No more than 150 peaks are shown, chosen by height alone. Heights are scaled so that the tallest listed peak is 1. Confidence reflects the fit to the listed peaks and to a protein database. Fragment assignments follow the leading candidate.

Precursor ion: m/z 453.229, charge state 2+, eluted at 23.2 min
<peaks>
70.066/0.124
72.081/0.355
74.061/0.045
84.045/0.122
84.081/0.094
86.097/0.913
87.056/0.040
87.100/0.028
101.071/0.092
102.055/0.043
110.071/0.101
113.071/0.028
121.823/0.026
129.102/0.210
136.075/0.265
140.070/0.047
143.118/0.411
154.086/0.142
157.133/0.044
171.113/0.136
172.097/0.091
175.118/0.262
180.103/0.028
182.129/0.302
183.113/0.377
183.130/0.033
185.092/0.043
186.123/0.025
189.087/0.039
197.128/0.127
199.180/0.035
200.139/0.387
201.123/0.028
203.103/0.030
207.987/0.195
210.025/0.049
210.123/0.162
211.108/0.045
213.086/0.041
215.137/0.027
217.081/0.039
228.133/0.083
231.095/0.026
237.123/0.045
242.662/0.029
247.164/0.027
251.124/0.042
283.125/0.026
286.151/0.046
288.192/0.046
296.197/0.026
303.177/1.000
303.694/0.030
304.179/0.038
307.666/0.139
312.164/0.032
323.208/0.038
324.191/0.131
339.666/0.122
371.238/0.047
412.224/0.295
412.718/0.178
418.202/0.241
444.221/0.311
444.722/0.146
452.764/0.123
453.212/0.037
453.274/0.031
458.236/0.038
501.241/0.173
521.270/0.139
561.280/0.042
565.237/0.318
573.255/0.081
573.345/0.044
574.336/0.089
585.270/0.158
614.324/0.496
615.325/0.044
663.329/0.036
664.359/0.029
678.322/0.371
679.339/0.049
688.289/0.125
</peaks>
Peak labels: 175.118: y1, 303.177: y2, 418.202: y3, 565.237: y4, 283.125: y4(2+), 678.322: y5, 339.666: y5(2+), 228.133: b2, 286.151: y2-17, 501.241: y4-64, 251.124: y4-64(2+), 614.324: y5-64, 307.666: y5-64(2+), 210.123: b2-18, 211.108: b2-17, 323.208: b3-18, 324.191: b3-17, 585.270: b5-18, 101.071: a1, 200.139: a2, 444.221: p-18(2+), 72.081: imm V, 84.045: imm Q-17, 86.097: imm L/I, 87.100: imm L/I M+1, 304.179: y2 M+1, 444.722: p-18(2+) M+1, 615.325: y5-64 M+1
Shortlist: {"QVLM[+15.9949]DQR": "99%"}
Mods: oxidation on M4; Formula: C36H64N12O13S; Explained intensity: 56%; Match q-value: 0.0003; Source protein: Cytochrome P450 (RAM_03255, A0A9R0NR85); Protein positions: 58-64; Measured neutral mass: 904.443 Da

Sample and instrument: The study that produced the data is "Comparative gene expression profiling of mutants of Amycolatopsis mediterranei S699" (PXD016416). Source species: Amycolatopsis mediterranei S699. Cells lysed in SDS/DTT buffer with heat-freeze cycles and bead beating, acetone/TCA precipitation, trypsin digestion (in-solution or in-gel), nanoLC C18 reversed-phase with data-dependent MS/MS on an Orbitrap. Recorded for this sample: material: cells. Protease used: trypsin. Which instrument? Q Exactive.